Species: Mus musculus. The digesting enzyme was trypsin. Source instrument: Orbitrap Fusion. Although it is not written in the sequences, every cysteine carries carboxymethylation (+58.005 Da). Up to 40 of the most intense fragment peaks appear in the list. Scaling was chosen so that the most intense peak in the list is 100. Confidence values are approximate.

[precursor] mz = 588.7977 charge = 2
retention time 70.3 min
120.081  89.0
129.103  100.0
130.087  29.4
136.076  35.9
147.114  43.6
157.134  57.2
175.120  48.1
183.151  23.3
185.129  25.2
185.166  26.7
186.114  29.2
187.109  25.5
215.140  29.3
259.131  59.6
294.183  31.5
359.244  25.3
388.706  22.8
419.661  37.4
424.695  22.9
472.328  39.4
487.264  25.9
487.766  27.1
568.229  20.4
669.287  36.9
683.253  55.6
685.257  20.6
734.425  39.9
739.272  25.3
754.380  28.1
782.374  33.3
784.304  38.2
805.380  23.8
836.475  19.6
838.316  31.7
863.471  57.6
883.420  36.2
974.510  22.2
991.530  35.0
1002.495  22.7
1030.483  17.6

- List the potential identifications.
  {"RGFCFITFK": "98%"}

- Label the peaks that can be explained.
  147.114 -> y(1) | 294.183 -> y(2) | 669.287 -> b(5) | 782.374 -> b(6) | 883.420 -> b(7) | 1030.483 -> b(8) | 129.103 -> y(1)-H2O | 130.087 -> y(1)-NH3 | 754.380 -> a(6) | 1002.495 -> a(8) | 120.081 -> immonium F

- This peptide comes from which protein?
  Heterogeneous nuclear ribonucleoprotein D0 (Hnrnpd, Q60668), residues 223 to 231.

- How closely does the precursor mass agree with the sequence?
  Since the calculated m/z is 588.7972, the error works out to +0.9 ppm.

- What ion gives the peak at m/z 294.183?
  m/z 294.183 is y(2): the last 2 residues (FK), charge 1+.